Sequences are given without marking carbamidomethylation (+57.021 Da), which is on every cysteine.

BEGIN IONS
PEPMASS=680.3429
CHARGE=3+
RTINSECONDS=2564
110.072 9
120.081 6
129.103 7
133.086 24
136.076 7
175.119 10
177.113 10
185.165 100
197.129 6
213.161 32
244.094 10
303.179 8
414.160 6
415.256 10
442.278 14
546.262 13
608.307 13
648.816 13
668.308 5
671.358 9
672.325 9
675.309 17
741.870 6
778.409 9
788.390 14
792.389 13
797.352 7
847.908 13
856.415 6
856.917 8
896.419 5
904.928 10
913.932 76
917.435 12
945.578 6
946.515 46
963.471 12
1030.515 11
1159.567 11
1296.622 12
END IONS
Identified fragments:
* 110.072 = imm. H
* 175.119 = y(1)
* 185.165 = a(2)
* 213.161 = b(2)
* 244.094 = internal DQ
* 303.179 = y(3)
* 546.262 = y(5)
* 648.816 = y(11)++
* 675.309 = y(6)
* 741.870 = y(13)++
* 788.390 = y(7)
* 792.389 = y(14)++
* 847.908 = y(15)-NH3++
* 856.415 = y(15)++
* 856.917 = y(15)++ isotope
* 904.928 = y(16)-H2O++
* 913.932 = y(16)++
* 917.435 = y(8)
* 963.471 = y(17)++
* 1030.515 = y(9)
* 1159.567 = y(10)
* 1296.622 = y(11)
Ranking:
  LVDQTSVHELEIENEGAR | firm
Modifications: none
Calculated monoisotopic mass: 2037.9967 Da
Precursor mass error: +5.0 ppm
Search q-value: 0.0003
Protein: Biotin carboxyl carrier protein of acetyl-CoA carboxylase (DFP98_101413, A0A3D9KTR1)
Position in protein: 13-30
Stretches of unproven order: S6-V7, N14-E15, G16-A17

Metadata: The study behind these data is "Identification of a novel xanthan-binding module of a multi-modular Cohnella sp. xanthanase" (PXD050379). Sample from Cohnella sp. The sample: strain: 56 VKM B-36720; genome: JAZDQE000000000; material: culture supernatant (secretome); extract: in-gel tryptic digest. Digestion protease: trypsin. Spectra were recorded on Q Exactive HF using HCD fragmentation.